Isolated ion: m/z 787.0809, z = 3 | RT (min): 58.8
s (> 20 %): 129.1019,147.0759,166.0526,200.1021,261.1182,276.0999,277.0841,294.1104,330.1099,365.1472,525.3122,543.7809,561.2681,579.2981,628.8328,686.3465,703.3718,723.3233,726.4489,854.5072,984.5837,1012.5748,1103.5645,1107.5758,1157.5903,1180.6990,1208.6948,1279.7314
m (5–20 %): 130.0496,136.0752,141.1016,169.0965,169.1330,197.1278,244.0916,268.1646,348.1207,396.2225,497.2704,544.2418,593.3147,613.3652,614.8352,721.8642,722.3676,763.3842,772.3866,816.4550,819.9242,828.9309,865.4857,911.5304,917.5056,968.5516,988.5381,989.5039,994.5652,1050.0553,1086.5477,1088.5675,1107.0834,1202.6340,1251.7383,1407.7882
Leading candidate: APSLRPKDYEVDATLKSLNNQ [99%]
Calculated mass: 2358.2179 Da; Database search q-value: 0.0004; Stretches of unproven order: A1-P2, S3-R5, P6-D8, Y9-E10, K16-N19
Matched peaks:
  686.3465 b12++
  147.0759 y1+
  1103.5645 y10+
  579.2981 b10++
  525.3122 b5+
  628.8328 b11++
  1107.5758 b20++ M+1
  1157.5903 b10+
  261.1182 y2+
  703.3718 y6+
  763.3842 b14-H2O++
  141.1016 a2+
  772.3866 b14++
  917.5056 y8+
  130.0496 y1-NH3+
  828.9309 b15++
  816.4550 y7+
  1050.0553 b19++
  865.4857 b8+
  136.0752 immonium Y
  988.5381 y9+
  1086.5477 y10-NH3+
  244.0916 y2-NH3+
  819.9242 b15-H2O++
  722.3676 b13++ M+1
  169.0965 b2+
  721.8642 b13++
  1107.0834 b20++
  1202.6340 y11+

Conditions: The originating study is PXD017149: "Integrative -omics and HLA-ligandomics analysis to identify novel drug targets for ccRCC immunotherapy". The specimen is from Homo sapiens. Sample conditions: material: tumor tissue; clinical group: clear cell renal cell carcinoma; extract: HLA class II peptides (Tü39 and L243 immunoprecipitation). There was no protease digestion in this experiment. Instrument: LTQ Orbitrap, HCD.